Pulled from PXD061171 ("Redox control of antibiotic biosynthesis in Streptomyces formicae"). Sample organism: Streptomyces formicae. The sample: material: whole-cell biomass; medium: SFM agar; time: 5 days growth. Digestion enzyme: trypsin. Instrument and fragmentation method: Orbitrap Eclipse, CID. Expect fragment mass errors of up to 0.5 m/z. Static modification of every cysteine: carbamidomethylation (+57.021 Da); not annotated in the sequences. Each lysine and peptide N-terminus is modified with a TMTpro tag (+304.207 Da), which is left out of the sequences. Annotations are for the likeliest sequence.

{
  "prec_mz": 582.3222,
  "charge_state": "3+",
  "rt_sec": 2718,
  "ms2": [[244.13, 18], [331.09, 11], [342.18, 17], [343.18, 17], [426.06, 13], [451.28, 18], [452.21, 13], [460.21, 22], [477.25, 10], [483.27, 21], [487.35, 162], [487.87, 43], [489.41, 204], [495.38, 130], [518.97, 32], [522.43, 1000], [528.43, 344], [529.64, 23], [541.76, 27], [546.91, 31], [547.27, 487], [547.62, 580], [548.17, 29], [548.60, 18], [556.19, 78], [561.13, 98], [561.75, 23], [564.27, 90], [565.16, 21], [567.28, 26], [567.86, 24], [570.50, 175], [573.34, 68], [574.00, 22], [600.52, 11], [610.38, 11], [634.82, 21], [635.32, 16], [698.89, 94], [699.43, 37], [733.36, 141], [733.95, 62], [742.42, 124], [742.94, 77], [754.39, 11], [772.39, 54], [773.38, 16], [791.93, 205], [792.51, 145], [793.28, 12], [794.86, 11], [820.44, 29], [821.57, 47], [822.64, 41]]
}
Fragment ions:
772.39 → y8
487.35 → b7++
634.82 → b10++ +PPT
698.89 → b11++ +Q
742.42 → b12++ +S
791.93 → b13++ +V
820.44 → b14++ +G
460.21 → y5-NH3
561.13 → y6-NH3
733.36 → b12-H2O++
773.38 → y8 isotope
Candidate: SRPGTVAPPTQSVGS (confidence 99%)
Formula: C68[13C]7H126N20[15N]2O25; Species: Streptomyces formicae; Observed mass: 1743.945 Da